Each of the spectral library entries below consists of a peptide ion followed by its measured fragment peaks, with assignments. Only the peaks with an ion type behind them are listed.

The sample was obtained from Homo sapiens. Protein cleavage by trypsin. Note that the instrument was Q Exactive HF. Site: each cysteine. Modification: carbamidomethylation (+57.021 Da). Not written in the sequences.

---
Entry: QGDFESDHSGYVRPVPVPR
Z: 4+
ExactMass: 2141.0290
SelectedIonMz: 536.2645
mass: [110.0714, 120.0809, 136.0759, 169.0613, 175.1192, 235.1078, 255.1454, 263.1037, 272.1715, 284.0886, 455.2594, 468.2950, 522.6125, 531.7626, 532.0129, 565.6261, 565.9597, 570.3411, 613.8547, 614.6472, 664.4172, 739.8994, 761.2800, 783.4141, 847.9359]
relInt: [47.4, 100.0, 16.9, 11.4, 17.4, 15.2, 9.0, 6.1, 6.5, 6.8, 20.0, 9.7, 20.3, 18.9, 22.6, 11.9, 13.7, 29.4, 68.0, 8.7, 15.3, 8.6, 11.2, 20.2, 8.1]
annotation: ["immonium H", "immonium F", "immonium Y", "b2-17", "y1", "internal DF-28", "y2-17", "internal DF", "y2", "b3-17", "y12^3", "y4", "y14^3", "precursor-18^4", "precursor-17^4", "y15^3", "y15^3+i", "y10^2", "y11^2", "y16^3", "y6", "y13^2", "b7-18", "y14^2", "y15^2"]
Certainty: 0.99